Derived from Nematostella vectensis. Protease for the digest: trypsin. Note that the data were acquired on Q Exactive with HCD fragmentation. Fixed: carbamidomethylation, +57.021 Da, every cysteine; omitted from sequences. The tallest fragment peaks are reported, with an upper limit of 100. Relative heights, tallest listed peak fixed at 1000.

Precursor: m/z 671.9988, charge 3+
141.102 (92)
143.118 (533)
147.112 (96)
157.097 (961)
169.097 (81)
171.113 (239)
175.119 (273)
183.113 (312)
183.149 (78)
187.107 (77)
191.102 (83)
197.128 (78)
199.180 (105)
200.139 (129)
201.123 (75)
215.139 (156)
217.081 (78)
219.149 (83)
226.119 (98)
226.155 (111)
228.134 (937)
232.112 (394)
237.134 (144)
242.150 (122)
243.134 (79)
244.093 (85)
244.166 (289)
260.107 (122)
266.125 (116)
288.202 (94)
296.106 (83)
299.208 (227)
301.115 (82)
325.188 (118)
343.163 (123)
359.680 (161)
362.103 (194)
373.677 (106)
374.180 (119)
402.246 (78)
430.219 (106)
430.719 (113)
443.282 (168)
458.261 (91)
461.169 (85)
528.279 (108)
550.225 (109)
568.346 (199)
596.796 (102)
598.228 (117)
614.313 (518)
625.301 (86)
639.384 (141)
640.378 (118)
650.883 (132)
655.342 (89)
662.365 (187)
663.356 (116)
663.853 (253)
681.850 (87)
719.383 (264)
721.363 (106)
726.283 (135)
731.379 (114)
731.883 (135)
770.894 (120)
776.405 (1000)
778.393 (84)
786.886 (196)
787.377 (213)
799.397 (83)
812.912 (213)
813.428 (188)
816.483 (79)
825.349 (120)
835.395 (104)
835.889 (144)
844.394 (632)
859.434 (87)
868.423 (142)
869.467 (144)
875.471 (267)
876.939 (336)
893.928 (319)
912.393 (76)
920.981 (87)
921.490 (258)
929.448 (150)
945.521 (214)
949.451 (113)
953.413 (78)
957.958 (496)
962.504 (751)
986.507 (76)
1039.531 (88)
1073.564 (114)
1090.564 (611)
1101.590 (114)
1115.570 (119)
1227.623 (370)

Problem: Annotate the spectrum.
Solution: int(AV-CO) at 143.118 | b2 at 157.097 | int(SV-H2O) at 169.097 | int(AV) at 171.113 | y1 at 175.119 | int(SV) at 187.107 | a3 at 200.139 | b3 at 228.134 | int(VH) at 237.134 | int(HQ) at 266.125 | y2 at 288.202 | int(GAVD) at 343.163 | int(DMD) at 362.103 | y3 at 402.246 | int(VDMD) at 461.169 | y11^2 at 614.313 | y12-NH3^2 at 655.342 | y5 at 662.365 | y12^2 at 663.853 | y6 at 719.383 | y13^2 at 721.363 | y7 at 776.405 | y14^2 at 786.886 | y15-H2O^2 at 835.395 | y15-NH3^2 at 835.889 | y15^2 at 844.394 | y8 at 875.471 | y16^2 at 893.928 | y17^2 at 929.448 | y18-NH3^2 at 949.451 | y18^2 at 957.958 | y9 at 962.504 | y10 at 1090.564 | y11 at 1227.623

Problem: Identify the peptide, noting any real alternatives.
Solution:
1. VGAVDMDVHQSVGGPYNIR (prob. 0.99)